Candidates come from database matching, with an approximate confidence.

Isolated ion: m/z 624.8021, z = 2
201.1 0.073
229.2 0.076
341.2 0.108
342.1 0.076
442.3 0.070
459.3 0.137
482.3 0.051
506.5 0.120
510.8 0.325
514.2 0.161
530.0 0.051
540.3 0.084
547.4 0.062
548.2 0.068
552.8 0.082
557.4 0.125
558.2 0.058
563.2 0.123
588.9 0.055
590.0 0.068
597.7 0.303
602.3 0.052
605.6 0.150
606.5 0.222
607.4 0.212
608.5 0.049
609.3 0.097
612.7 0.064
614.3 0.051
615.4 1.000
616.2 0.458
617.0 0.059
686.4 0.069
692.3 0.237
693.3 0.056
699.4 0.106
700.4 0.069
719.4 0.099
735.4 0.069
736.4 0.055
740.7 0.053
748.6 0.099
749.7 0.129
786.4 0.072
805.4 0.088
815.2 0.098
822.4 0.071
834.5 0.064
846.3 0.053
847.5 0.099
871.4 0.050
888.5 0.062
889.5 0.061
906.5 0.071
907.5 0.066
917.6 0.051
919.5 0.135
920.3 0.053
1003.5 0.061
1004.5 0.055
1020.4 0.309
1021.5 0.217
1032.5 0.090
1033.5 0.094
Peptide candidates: {"DITNLEEEASK": "99%"}
Mods: none | Elemental formula: C51H85N13O23 | Calculated monoisotopic mass: 1247.5881 Da | Precursor error: +1.2 ppm | Bond coverage: 6 of 10 | Neutral mass: 1247.590 Da
Fragment annotation:
615.4  parent-H2O++
510.8  y9++
1020.4  y9
692.3  y6
1021.5  y9 isotope
919.5  y8
557.4  b5
563.2  y5
815.2  b7
805.4  y7
540.3  b5-NH3
229.2  b2
201.1  a2
686.4  b6
1003.5  y9-NH3
693.3  y6 isotope
920.3  y8 isotope

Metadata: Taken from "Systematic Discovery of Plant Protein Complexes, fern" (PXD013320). Organism: Ceratopteris richardii. Conditions of this sample: run type: fraction series; material: frond extract; extract: native extract, size exclusion chromatography. Cleaved with trypsin. MS used: Orbitrap Fusion. Fragments were measured at unit resolution, so match them within 0.5 m/z.